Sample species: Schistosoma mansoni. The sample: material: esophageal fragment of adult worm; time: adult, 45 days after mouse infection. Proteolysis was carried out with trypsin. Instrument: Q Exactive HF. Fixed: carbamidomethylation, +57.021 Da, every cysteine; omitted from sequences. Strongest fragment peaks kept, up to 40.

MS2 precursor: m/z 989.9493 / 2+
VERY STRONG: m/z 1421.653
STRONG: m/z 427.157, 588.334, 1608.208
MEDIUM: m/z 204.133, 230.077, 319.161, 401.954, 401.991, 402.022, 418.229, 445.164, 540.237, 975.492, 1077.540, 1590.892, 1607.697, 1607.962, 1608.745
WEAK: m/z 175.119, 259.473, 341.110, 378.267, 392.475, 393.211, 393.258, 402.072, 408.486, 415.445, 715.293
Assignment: NDNTIGCQTCVQGIVDGK
Assignment confidence: 90%
PTMs: only the fixed ones; Chemical formula: C78H131N25O31S2; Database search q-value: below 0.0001; Taxon: Schistosoma mansoni; Order taken from the database: N1-D2, N3-T4, G6-T9, C10-Q12, G13-I14, G17-K18
What each peak is: 204.133 y2+, 230.077 b2+, 319.161 y3+, 418.229 y4+, 427.157 b4-H2O+, 445.164 b4+, 540.237 b5-H2O+, 588.334 y6+, 975.492 y9+, 1421.653 y13+